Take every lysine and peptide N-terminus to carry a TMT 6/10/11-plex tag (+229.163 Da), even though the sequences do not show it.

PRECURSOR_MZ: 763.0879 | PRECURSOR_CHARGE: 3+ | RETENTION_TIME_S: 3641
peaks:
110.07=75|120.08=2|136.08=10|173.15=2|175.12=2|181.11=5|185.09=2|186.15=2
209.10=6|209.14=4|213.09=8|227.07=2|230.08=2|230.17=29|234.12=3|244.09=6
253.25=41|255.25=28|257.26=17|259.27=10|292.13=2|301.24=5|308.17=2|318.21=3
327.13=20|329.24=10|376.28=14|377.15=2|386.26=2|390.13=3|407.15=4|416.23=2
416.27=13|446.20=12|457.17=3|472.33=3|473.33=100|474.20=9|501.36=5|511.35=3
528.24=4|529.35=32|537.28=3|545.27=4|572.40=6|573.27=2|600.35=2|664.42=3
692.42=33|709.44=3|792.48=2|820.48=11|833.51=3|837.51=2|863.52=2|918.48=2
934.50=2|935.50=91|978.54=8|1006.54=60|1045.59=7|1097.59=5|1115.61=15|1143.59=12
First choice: VSLYQDAHVPDNFVPK
Confidence: confident, 99%
PTMs: only the fixed ones | Error: +0.2 ppm | Explained intensity: 79% | Bond coverage: 13 of 15 | Taxon: Pisum sativum | Stretches of unproven order: P10-D11, N12-F13
Fragment matches: {"imm(H)": 110.07, "imm(F)": 120.08, "imm(Y)": 136.08, "internal AH-CO": 181.11, "internal PD-CO": 185.09, "internal AH": 209.10, "internal PD": 213.09, "internal DN": 230.08, "tag ion": 230.17, "internal QD": 244.09, "internal YQ": 292.13, "a1": 301.24, "internal AHV": 308.17, "internal PDN": 327.13, "b1": 329.24, "y1": 376.28, "internal DNF": 377.15, "internal YQD": 407.15, "b2": 416.27, "y2": 473.33, "internal PDNF": 474.20, "a3": 501.36, "b3-H2O": 511.35, "b3": 529.35, "y3": 572.40, "internal PDNFV": 573.27, "a4": 664.42, "b4": 692.42, "a5": 792.48, "b5": 820.48, "y5": 833.51, "b6-NH3": 918.48, "b6": 935.50, "a7": 978.54, "b7": 1006.54, "y7": 1045.59, "a8": 1115.61, "b8": 1143.59}

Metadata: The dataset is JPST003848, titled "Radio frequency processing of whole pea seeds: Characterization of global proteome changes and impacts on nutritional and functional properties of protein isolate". Sample species: Lathyrus oleraceus subsp. oleraceus. Experimental condition: material: seed protein isolate. Digest: trypsin. Tandem mass spectra were obtained on Q Exactive.